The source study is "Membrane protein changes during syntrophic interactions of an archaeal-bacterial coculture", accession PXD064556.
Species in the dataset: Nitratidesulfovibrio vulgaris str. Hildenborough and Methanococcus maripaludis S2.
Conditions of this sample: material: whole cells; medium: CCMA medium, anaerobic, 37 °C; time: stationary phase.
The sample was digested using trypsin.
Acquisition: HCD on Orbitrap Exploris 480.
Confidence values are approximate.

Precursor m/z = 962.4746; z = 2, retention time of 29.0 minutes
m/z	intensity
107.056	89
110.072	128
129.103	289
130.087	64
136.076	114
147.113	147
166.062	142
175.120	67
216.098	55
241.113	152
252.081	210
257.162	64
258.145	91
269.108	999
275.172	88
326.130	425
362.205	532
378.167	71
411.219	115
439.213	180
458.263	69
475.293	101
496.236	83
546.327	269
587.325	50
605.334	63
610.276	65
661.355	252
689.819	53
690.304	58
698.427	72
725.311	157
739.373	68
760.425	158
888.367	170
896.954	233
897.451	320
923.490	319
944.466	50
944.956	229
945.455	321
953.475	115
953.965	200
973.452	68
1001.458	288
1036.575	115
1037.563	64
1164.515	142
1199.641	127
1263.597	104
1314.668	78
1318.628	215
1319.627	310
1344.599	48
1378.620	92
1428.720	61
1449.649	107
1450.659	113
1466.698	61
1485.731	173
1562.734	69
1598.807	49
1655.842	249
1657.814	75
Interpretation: MHGLGNDYIYVDAISQK - 0.99
Formula: C85H130N22O27S; Theoretical neutral mass: 1922.9196 Da; Error: +7.8 ppm; Cleavages seen: 16 of 16; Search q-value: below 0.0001; Protein match: Diaminopimelate epimerase (dapF, Q6LYS1); Species: Methanococcus maripaludis
What each peak is:
107.056	89	unknown
110.072	128	Imm-H
129.103	289	y1-H2O
130.087	64	y1-NH3
136.076	114	Imm-Y
147.113	147	y1
166.062	142	unknown
175.120	67	unknown
216.098	55	int(SQ)
241.113	152	a2
252.081	210	unknown
257.162	64	y2-H2O
258.145	91	y2-NH3
269.108	999	b2
275.172	88	y2
326.130	425	b3
362.205	532	y3
378.167	71	int(YVD)
411.219	115	a4
439.213	180	b4
458.263	69	y4-NH3
475.293	101	y4
496.236	83	b5
546.327	269	y5
587.325	50	unknown
605.334	63	unknown
610.276	65	b6
661.355	252	y6
689.819	53	b12++
690.304	58	unknown
698.427	72	unknown
725.311	157	b7
739.373	68	unknown
760.425	158	y7
888.367	170	b8
896.954	233	y16++
897.451	320	y16++ isotope
923.490	319	y8
944.466	50	unknown
944.956	229	unknown
945.455	321	unknown
953.475	115	p-H2O++
953.965	200	p-NH3++
973.452	68	unknown
1001.458	288	b9
1036.575	115	y9
1037.563	64	unknown
1164.515	142	b10
1199.641	127	y10
1263.597	104	b11
1314.668	78	y11
1318.628	215	unknown
1319.627	310	unknown
1344.599	48	unknown
1378.620	92	b12
1428.720	61	y12
1449.649	107	b13
1450.659	113	b13 isotope
1466.698	61	unknown
1485.731	173	y13
1562.734	69	b14
1598.807	49	y14
1655.842	249	y15
1657.814	75	unknown